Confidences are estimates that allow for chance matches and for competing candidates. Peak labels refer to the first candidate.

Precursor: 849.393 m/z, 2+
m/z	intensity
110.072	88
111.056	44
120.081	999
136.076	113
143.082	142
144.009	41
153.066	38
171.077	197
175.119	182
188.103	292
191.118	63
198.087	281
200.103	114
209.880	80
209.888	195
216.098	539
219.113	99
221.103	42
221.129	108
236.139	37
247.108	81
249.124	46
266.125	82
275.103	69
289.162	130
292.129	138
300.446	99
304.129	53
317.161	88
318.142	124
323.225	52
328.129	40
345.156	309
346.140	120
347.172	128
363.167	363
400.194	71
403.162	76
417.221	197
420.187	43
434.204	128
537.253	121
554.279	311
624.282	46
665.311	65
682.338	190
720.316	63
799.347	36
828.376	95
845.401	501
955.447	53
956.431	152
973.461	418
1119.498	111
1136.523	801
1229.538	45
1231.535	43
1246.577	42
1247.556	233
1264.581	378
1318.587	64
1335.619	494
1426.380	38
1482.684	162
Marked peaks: y1+ 175.12, y2+ 289.16, y3+ 417.22, y4+ 554.28, y5+ 682.34, y6+ 845.40, y7+ 973.46, y8+ 1136.52, y9+ 1264.58, y10+ 1335.62, y11+ 1482.68, b2+ 216.10, b3+ 363.17, b4+ 434.20, y3-NH3+ 400.19, y4-NH3+ 537.25, y5-NH3+ 665.31, y6-NH3+ 828.38, y7-NH3+ 956.43, y8-NH3+ 1119.50, y9-NH3+ 1247.56, y9-NH3++ 624.28, y10-NH3+ 1318.59, b2-H2O+ 198.09, b3-H2O+ 345.16, b3-NH3+ 346.14, a2+ 188.10, internal FA-CO 191.12, internal AQ 200.10, internal FA 219.11, internal TF-CO 221.13, internal TF 249.12, internal QH 266.13, internal QY 292.13, internal FAQ 347.17, internal QYQ 420.19, imm. H 110.07, imm. F 120.08, imm. Y 136.08
Assignment: NTFAQYQYQHQNR
Posterior probability: 0.99
Modified residues: none
Monoisotopic mass: 1696.7706 Da
Share of listed intensity explained: 83%
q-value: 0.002
Protein match: Xin actin-binding repeat-containing protein 2 (XIRP2, A4UGR9)
Location: 96-108
Taxon: Homo sapiens

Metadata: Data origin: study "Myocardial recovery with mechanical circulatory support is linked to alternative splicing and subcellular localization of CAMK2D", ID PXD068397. organism=Homo sapiens. Enzyme used for proteolysis: trypsin. Mass spectrometer used: Q Exactive HF-X. Peaks come from MaxQuant's processed lists, in which most multiply charged fragments are given as 1+.